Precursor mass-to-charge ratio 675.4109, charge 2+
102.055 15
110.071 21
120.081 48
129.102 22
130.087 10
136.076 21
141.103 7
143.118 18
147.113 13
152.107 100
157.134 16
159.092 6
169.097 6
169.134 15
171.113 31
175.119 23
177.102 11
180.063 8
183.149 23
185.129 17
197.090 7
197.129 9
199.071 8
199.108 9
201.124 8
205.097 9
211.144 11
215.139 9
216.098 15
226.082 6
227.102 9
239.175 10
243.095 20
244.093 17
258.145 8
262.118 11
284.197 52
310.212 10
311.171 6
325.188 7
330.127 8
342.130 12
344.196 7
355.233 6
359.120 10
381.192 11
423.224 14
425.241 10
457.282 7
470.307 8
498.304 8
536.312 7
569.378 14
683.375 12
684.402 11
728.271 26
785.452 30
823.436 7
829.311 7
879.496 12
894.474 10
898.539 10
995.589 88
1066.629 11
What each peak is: 995.589 = y8; 284.197 = b3; 171.113 = b2; 785.452 = y6; 175.119 = y1; 143.118 = a2; 569.378 = y4; 1066.629 = y9; 684.402 = y5; 898.539 = y7; 470.307 = y3; 498.304 = y8++; 355.233 = b4
Match: GLLAPITDVVK[Crotonyl]R
How sure: confident
Modifications: crotonylation on K11
Intensity explained: 30%
Backbone bonds with an ion: 9 of 11
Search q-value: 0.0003
From protein: Peptidase E (pepE, P0A7C7)
Neutral mass: 1348.807 Da
Stretches of unproven order: G1-L2, V10-K11

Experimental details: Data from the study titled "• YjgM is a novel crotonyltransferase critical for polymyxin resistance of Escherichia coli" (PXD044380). The origin of the sample is Escherichia coli. Conditions of this sample: material: whole-cell protein; genotype: wild type; extract: crotonyl-lysine peptide enrichment. Proteins were subjected to digestion with trypsin. MS2 spectra: HCD, acquired on Q Exactive.